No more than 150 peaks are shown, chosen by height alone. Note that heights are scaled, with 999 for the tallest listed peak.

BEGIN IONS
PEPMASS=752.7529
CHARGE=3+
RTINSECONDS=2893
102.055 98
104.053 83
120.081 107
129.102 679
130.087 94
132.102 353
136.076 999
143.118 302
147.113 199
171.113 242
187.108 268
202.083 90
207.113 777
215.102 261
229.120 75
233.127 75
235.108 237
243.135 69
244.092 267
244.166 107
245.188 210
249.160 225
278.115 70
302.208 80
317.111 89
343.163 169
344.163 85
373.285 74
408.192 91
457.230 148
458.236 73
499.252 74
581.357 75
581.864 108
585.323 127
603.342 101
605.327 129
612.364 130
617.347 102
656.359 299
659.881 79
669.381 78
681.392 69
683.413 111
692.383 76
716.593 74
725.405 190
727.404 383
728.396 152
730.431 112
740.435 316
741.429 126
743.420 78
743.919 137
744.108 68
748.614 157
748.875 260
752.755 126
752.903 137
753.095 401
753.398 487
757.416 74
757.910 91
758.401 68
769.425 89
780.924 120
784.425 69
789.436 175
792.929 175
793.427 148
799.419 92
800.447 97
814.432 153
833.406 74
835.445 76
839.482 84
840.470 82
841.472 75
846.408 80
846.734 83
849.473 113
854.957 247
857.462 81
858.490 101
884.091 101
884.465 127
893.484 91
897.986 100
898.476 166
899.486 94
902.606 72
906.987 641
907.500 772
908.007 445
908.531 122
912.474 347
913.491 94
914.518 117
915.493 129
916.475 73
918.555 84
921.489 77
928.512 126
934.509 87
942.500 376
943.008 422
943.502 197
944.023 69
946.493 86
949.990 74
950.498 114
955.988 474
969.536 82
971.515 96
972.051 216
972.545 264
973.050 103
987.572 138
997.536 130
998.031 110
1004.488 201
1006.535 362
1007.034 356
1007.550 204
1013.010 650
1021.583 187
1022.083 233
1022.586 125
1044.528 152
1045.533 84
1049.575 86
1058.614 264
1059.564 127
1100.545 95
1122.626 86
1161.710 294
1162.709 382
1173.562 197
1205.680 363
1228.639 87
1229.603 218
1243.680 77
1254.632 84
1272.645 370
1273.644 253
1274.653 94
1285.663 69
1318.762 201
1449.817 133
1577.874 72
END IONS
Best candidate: VDLEKAASTEEVKLALDAAGLL (confident, 99%)
Modified residues: none; Mass error: +4.8 ppm; Share of listed intensity explained: 30%; Bonds covered: 18 of 21; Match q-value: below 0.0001; Organism: Methanococcus maripaludis; Observed mass: 2255.237 Da
Fragment ions: 132.102 = y1; 245.188 = y2; 302.208 = y3; 743.420 = y8; 1021.583 = y20++; 215.102 = b2; 457.230 = b4; 585.323 = b5; 656.359 = b6; 727.404 = b7; 814.432 = b8; 915.493 = b9; 1044.528 = b10; 1173.562 = b11; 1272.645 = b12; 757.416 = b14++; 792.929 = b15++; 849.473 = b16++; 906.987 = b17++; 942.500 = b18++; 1006.535 = b20++; 1254.632 = b12-H2O; 784.425 = b15-NH3++; 840.470 = b16-H2O++; 897.986 = b17-H2O++; 898.476 = b17-NH3++; 997.536 = b20-H2O++; 187.108 = a2; 752.755 = prec+++; 102.055 = imm. E; 458.236 = b4 isotope; 757.910 = b14++ isotope; 793.427 = b15++ isotope; 943.008 = b18++ isotope; 943.502 = b18++ 2nd isotope; 998.031 = b20-H2O++ isotope; 1007.034 = b20++ isotope; 1022.083 = y20++ isotope; 1022.586 = y20++ 2nd isotope; 1045.533 = b10 isotope; 1273.644 = b12 isotope; 1274.653 = b12 2nd isotope
Probable co-eluting peptide: AYNSDMQMLFAEKIEDLIK (3+), giving 147.113 = y1; 235.108 = b2; 373.285 = y3; 987.572 = y8; 1058.614 = y9; 1205.680 = y10; 1318.762 = y11; 1577.874 = y13

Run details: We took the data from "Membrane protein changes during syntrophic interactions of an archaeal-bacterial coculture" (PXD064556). Species listed for the study: Nitratidesulfovibrio vulgaris str. Hildenborough and Methanococcus maripaludis S2. Sample conditions: treatment: monoculture; material: whole cells; medium: CCMA medium, anaerobic, 37 °C; time: stationary phase. Digestion protease: trypsin. Spectra were acquired by HCD fragmentation; the instrument was Orbitrap Exploris 480.